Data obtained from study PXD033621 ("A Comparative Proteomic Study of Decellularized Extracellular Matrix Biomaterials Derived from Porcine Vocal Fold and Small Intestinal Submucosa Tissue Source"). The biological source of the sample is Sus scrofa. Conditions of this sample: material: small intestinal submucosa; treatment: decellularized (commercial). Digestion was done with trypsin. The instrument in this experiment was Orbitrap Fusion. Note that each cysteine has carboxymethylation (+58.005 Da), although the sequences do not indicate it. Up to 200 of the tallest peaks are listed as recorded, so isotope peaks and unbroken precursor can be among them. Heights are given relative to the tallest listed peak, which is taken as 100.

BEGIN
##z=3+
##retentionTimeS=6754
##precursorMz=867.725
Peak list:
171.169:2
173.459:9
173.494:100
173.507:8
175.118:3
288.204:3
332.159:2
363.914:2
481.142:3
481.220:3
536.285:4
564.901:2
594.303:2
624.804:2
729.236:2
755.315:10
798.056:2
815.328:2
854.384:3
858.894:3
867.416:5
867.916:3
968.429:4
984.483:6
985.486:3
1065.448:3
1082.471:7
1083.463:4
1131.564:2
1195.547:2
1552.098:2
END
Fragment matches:
ion	m/z
y1	175.118
y5	594.303
y6	755.315
y7	854.384
y8	968.429
b8	984.483
b8+i	985.486
y9-NH3	1065.448
y9	1082.471
b9	1131.564
y10	1195.547
Putative peptide: KFSTM(+15.99)P(+15.99)FLFCNINNVCNFASR (prob. 0.35); alternatively something else (prob. 0.65)
Neutral mass: 2600.153 Da